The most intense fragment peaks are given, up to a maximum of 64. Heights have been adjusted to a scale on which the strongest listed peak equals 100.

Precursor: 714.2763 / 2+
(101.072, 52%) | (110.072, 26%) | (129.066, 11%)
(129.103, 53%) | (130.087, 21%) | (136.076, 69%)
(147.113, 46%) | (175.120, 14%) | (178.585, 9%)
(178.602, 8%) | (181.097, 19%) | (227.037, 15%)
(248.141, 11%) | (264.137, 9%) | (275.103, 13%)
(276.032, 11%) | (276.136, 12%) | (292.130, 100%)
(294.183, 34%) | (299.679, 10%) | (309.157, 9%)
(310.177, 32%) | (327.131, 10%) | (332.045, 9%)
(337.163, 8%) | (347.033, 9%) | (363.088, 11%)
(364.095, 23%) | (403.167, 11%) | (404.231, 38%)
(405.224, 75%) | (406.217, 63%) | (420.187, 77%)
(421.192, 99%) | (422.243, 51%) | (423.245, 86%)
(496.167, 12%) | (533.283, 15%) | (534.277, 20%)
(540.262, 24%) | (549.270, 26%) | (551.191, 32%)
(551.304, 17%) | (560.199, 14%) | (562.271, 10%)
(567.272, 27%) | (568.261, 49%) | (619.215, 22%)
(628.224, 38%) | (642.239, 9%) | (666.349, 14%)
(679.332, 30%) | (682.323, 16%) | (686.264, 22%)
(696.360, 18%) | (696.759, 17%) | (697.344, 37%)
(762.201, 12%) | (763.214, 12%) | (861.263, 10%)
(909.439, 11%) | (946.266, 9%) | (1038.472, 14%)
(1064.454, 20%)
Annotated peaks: 136.08 immonium Y; 129.10 y1-H2O; 101.07 immonium Q; 147.11 y1; 310.18 y2; 567.27 y4; 110.07 immonium H; 549.27 y4-H2O; 130.09 y1-NH3; 666.35 y5; 762.20 b6; 909.44 y7; 861.26 b7; 337.16 b3
Candidate: AQHEDQVEQYK, carrying an iron(III) ion in place of three protons (+52.911 Da) at an undetermined site
Conf.: strong, 90%
Next best: -
Protein: Prelamin-A/C (LMNA, P02545)
Residues: 250-260
Precursor neutral mass: 1426.538 Da

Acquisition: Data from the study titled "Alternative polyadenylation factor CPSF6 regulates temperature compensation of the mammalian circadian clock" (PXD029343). The biological source of the sample is Homo sapiens. Sample conditions: strain: U-2 OS; material: cells. Proteolytic enzyme: trypsin. Instrument and fragmentation method: Q Exactive HF, HCD.